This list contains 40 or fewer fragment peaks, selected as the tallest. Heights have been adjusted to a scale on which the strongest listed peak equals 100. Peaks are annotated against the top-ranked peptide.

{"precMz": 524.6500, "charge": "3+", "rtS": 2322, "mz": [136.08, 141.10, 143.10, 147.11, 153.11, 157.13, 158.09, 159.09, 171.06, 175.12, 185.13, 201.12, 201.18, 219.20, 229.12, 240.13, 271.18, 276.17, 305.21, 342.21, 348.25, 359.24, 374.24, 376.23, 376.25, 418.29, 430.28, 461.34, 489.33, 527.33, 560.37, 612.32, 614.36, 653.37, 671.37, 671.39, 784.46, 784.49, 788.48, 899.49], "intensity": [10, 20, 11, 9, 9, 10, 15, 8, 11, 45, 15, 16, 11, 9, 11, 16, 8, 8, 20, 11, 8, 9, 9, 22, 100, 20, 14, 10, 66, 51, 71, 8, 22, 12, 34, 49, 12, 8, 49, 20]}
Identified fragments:
m/z 175.12: y1 +R
m/z 359.24: y3 +AL
m/z 430.28: y4 +A
m/z 527.33: y5 +P
m/z 614.36: y6 +S
m/z 671.39: y7 +G
m/z 784.46: y8 +L
m/z 899.49: y9 +D
m/z 376.25: b1 +[iTRAQ8plex]-A
m/z 489.33: b2 +L
m/z 560.37: b3 +A
m/z 788.48: b5 +LD
m/z 158.09: y1-NH3
m/z 271.18: y2-NH3
m/z 342.21: y3-NH3
m/z 653.37: y7-H2O
m/z 348.25: a1
m/z 461.34: a2
m/z 157.13: internal LA-CO
m/z 185.13: internal LA
m/z 201.12: internal LD-CO
m/z 229.12: internal LD
m/z 240.13: internal PAA
m/z 305.21: tag ion
Shortlist:
#1 [iTRAQ8plex]-ALALDLGSPAALR | firm
Modified residues: an iTRAQ 8-plex tag on the N-terminus
Molecular formula: C63[13C]7H122N19[15N]O20
Explained intensity: 76%
Cleavages seen: 11 of 12
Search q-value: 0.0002
Protein match: Rho guanine nucleotide exchange factor 40 (Arhgef40, Q3UPH7)
Precursor neutral mass: 1570.928 Da
Order not fixed by the main ion series: A11-L12

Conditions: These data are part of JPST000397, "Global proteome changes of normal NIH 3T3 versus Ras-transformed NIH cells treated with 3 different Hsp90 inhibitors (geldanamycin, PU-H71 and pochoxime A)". Sample species: Mus musculus. Recorded for this sample: material: cultured fibroblast cells; time: 24 h treatment; medium: DMEM with 10% fetal bovine serum; mixed in run: normal NIH-3T3 and Ras-transformed NIH-3T3 cells treated with vehicle (DMSO), geldanamycin, PU-H71 or pochoxime A. The peptides result from digestion with trypsin. Mass spectrometer used: TripleTOF 5600.